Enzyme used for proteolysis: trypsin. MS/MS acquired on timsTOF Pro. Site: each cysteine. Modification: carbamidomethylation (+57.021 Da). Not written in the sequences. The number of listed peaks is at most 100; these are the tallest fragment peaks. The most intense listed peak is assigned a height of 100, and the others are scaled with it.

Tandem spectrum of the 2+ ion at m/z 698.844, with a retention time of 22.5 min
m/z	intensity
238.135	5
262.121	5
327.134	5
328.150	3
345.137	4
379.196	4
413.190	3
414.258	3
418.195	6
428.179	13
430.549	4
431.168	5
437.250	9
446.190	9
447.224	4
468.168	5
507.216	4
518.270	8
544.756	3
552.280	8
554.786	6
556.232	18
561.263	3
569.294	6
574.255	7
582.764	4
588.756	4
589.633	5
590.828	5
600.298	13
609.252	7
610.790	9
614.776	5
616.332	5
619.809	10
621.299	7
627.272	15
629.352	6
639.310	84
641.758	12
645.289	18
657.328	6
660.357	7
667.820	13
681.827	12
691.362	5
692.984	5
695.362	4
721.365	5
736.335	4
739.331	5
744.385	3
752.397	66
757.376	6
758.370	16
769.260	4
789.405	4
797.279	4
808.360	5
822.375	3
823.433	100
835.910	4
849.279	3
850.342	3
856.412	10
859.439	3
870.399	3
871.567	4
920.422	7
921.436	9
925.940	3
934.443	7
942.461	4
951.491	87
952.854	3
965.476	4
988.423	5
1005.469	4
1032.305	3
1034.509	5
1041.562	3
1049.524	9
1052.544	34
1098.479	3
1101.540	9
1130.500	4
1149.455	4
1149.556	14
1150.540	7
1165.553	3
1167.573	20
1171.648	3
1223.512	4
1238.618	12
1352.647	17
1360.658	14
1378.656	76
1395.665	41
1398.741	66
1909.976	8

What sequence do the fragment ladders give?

Precursor neutral mass is 1395.673 Da (m/z 698.844, charge state 2+).

Starting from water plus a proton (19.018), the y series reads from the C-terminus:
y(n) 437.250: +418.232 = an unresolved gap
y(n) 552.280: +115.030 = D
y(n) 639.310: +87.030 = S
y(n) 752.397: +113.087 = L/I
y(n) 823.433: +71.036 = A
y(n) 951.491: +128.058 = Q
y(n) 1052.544: +101.053 = T
y(n) 1167.573: +115.029 = D
y(n) 1238.618: +71.045 = A
From the end of the y ladder to the whole peptide (MH+): 158.06 = a gap, perhaps A + S, or G + T

b series from the N-terminal end, starting value H+ (1.007):
b(n) 345.137: +344.130 = an unresolved gap
b(n) 446.190: +101.053 = T
b(n) 574.255: +128.065 = Q
b(n) 645.289: +71.034 = A
b(n) 758.370: +113.081 = L/I

From these steps alone: [158.06 Da]ADTQALSD[418.232 Da]. L is written for L/I.

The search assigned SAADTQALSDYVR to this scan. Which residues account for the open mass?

158.06: SA, 158.069 by calculation
418.232: YVR, 418.233 by calculation
The whole peptide comes to 1395.663 Da, against 1395.673 measured.

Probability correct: 99%
Fragment matches: 437.250 -> y3; 552.280 -> y4; 639.310 -> y5; 752.397 -> y6; 823.433 -> y7; 951.491 -> y8; 1052.544 -> y9; 1167.573 -> y10; 1238.618 -> y11; 619.809 -> y11 2+; 345.137 -> b4; 446.190 -> b5; 574.255 -> b6; 645.289 -> b7; 758.370 -> b8; 621.299 -> y5-H2O; 1034.509 -> y9-H2O; 1149.556 -> y10-H2O; 1150.540 -> y10-NH3; 610.790 -> y11-H2O 2+; 327.134 -> b4-H2O; 428.179 -> b5-H2O; 556.232 -> b6-H2O; 627.272 -> b7-H2O; 418.195 -> a5